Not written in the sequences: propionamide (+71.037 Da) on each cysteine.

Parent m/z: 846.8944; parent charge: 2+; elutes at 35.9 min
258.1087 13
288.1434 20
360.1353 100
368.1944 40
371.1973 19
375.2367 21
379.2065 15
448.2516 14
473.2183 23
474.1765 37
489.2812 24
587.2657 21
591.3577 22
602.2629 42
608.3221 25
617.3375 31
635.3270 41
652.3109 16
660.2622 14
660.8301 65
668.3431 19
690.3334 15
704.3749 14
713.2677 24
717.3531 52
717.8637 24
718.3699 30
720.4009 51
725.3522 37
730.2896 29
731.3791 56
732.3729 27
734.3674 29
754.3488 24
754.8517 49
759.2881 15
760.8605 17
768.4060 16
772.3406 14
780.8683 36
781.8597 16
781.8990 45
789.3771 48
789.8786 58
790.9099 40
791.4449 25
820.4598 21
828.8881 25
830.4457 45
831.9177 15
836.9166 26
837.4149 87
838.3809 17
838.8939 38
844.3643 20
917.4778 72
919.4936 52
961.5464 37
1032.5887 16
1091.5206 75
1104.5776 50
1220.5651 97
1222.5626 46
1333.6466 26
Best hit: NACIECSVNQNSIR
Match probability: 99%
Modified residues: only the fixed ones; Calculated monoisotopic mass: 1691.7719 Da; Share of listed intensity explained: 35%; Bonds covered: 11 of 13; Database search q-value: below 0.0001; From protein: Ataxin-10 (ATXN10, Q9UBB4); Observed mass: 1691.774 Da; Order not fixed by the main ion series: S12-R14
Fragment assignments: 375.2367 y3 +SIR, 489.2812 y4 +N, 617.3375 y5 +Q, 731.3791 y6 +N, 830.4457 y7 +V, 917.4778 y8 +S, 1091.5206 y9 +C, 1220.5651 y10 +E, 1333.6466 y11 +I, 754.3488 y12^2 +C, 789.8786 y13^2 +A, 360.1353 b3 +NAC, 473.2183 b4 +I, 602.2629 b5 +E, 780.8683 y13-H2O^2, 759.2881 b6-NH3, 838.3809 prec-NH3^2

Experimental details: organism=Homo sapiens. Experimental condition: material: cerebral cortex; clinical group: chronic traumatic encephalopathy; extract: sarkosyl-insoluble fraction. Enzyme: trypsin. Instrument | timsTOF Pro.